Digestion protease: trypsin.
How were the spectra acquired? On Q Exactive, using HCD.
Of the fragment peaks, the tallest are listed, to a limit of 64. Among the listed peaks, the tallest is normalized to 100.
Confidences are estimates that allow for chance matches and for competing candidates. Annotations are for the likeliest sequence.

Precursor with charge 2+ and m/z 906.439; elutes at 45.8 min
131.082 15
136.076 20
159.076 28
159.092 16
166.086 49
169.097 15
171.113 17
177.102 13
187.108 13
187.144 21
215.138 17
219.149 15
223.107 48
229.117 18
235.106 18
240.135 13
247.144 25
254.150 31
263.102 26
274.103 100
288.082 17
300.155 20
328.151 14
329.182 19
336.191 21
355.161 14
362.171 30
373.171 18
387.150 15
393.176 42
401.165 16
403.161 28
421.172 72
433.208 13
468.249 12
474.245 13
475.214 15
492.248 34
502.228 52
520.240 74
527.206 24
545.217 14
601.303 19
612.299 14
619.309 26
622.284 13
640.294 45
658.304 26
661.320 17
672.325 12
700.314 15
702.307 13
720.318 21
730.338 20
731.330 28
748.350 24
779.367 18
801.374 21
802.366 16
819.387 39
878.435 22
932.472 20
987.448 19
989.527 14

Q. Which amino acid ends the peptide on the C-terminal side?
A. The residue is phenylalanine (F).

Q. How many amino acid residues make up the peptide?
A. A total of 18 residues.

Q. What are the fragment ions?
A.
y1 166.09
y2 223.11
y3 336.19
b2 159.08
b3 274.10
b4 421.17
b5 520.24
b6 619.31
b7 748.35
b8 819.39
b9 932.47
b4-H2O 403.16
b5-H2O 502.23
b6-H2O 601.30
b7-H2O 730.34
b8-H2O 801.37
a2 131.08
a4 393.18
a5 492.25
int. IG 171.11
int. TL-CO 187.14
int. TL 215.14
int. FV-CO 219.15
int. VE 229.12
int. DF-CO 235.11
int. FV 247.14
int. DF 263.10
int. GDD 288.08
int. VEA 300.16
int. GTLG 329.18
int. DFV 362.17
int. DVGT 373.17
int. GDDV 387.15
int. IGDD 401.17
int. ADFV 433.21

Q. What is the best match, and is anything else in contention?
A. SADFVVEAIGDDVGTLGF
Estimated confidence: 99%

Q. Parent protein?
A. Filamin-A (FLNA, P21333), residues 594 to 611.

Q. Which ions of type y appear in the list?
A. y1, y2 and y3.

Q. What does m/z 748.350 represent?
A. m/z 748.350 corresponds to b7, i.e. the first 7 residues (SADFVVE), charge 1+.

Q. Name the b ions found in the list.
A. b2, b3, b4, b5, b6, b7, b8 and b9.